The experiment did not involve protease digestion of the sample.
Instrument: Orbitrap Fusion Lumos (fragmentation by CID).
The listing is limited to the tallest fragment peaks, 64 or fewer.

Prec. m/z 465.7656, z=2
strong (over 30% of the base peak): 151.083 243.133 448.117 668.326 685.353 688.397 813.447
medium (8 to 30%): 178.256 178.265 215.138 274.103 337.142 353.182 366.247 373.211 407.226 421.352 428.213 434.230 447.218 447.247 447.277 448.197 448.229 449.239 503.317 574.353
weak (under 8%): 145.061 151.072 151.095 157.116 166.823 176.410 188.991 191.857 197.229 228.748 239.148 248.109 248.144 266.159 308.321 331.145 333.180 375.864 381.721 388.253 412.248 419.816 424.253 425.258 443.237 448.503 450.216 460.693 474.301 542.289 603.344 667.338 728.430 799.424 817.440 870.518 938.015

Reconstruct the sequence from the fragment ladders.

Converting the precursor at m/z 465.7656 (2+) to neutral mass gives 929.517 Da.

y fragments, read from the C-terminus, starting with one water and one proton (19.018):
y 503.317: +484.299 = a gap (residues unknown)
y 574.353: +71.036 = A
y 688.397: +114.044 = N
y 817.440: +129.043 = E
Remainder from the last y ion to MH+: 113.08 = L/I

Start at 1.007 (a proton) and follow the b series from the N-terminus:
b2 243.133: +242.126 = a gap that may be E + L/I, or K + N (this step gives no order)
b4 428.213: +185.080 = a gap that may be A + N, or G + Q (this step gives no order)
b 685.353: +257.140 = a gap that may be E + K, or R + T (this step gives no order)
b 813.447: +128.094 = K
Beyond the last b ion, up to the whole peptide (MH+, less water): 99.07 = V

Putting the steps together: LENA{257.140}KV. This is not a full sequence. I and L are not distinguished.

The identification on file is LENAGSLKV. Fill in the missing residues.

GSL weighs 257.138, for the gap of 257.140.
Peptide mass: 929.518 Da (calculated).

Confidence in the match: 98%
Annotation: {"145.061": "internal GS", "215.138": "a2+", "243.133": "b2+", "407.226": "b8++", "428.213": "b4+", "503.317": "y5+", "574.353": "y6+", "667.338": "b7-H2O+", "668.326": "b7-NH3+", "685.353": "b7+", "688.397": "y7+", "799.424": "y8-H2O+", "813.447": "b8+", "817.440": "y8+"}